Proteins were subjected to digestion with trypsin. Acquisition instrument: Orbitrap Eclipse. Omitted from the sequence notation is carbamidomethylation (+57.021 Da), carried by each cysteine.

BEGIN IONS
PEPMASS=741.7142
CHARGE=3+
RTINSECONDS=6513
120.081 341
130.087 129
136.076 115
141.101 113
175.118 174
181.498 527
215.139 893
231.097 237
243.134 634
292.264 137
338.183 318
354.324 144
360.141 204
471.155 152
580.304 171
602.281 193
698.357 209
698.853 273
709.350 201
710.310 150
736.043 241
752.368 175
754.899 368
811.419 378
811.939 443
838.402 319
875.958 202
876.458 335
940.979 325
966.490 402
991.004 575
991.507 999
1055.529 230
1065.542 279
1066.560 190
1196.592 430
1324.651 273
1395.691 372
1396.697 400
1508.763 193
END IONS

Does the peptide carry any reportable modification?
No.

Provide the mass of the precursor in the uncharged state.
2222.121 Da, where the mass equals 3 times (m/z − 1.00728).

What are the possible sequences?
LETEELLAQMVKEELEYR
ID confidence: near certain, 99%

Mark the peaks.
136.076 imm(Y) | 175.118 y1 | 215.139 a2 | 231.097 internal ET | 243.134 b2 | 338.183 y2 | 360.141 internal ETE | 580.304 y4 | 698.357 y11^2+ | 698.853 y11^2+ M+1 | 709.350 y5 | 736.043 precursor-NH3^3+ | 754.899 y12^2+ | 811.419 y13^2+ | 838.402 y6 | 875.958 y14^2+ | 876.458 y14^2+ M+1 | 966.490 y7 | 991.004 y16^2+ | 991.507 y16^2+ M+1 | 1055.529 y17^2+ | 1065.542 y8 | 1196.592 y9 | 1324.651 y10 | 1395.691 y11 | 1396.697 y11 M+1 | 1508.763 y12

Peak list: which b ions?
b2.